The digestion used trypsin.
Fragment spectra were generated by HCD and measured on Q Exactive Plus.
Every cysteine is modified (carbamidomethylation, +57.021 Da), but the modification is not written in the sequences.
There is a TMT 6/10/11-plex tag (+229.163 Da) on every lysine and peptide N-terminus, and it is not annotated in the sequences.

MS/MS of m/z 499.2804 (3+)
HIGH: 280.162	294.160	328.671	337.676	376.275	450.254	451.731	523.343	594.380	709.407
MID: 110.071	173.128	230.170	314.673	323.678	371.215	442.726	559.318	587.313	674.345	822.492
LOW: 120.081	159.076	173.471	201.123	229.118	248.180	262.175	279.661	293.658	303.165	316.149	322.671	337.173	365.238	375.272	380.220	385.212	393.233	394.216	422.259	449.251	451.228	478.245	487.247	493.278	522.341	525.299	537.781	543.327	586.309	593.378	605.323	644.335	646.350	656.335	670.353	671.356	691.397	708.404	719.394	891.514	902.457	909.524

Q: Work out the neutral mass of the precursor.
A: Take the m/z, subtract 1.00728, multiply what remains by 3, and you get 1494.819 Da.

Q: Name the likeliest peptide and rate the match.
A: YGHSLDAFK
Posterior probability: 99%

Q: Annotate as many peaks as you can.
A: imm H at 110.071 | imm F at 120.081 | int SL-CO at 173.128 | int SL at 201.123 | int LD at 229.118 | whole tag at 230.170 | y2++ at 262.175 | b3++ at 294.160 | int SLD at 316.149 | b4-H2O++ at 328.671 | b4++ at 337.676 | a1 at 365.238 | y1 at 376.275 | b5-H2O++ at 385.212 | b1 at 393.233 | b5++ at 394.216 | a2 at 422.259 | b6-H2O++ at 442.726 | b2 at 450.254 | b6++ at 451.731 | b7-H2O++ at 478.245 | b7++ at 487.247 | p-H2O+++ at 493.278 | y2 at 523.343 | a3 at 559.318 | b3 at 587.313 | y3 at 594.380 | a4 at 646.350 | b4-H2O at 656.335 | b4 at 674.345 | y4-H2O at 691.397 | y4 at 709.407 | y5 at 822.492 | y6-H2O at 891.514 | b6 at 902.457 | y6 at 909.524

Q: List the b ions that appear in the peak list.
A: b1, b2, b3, b4, b5, b6 and b7.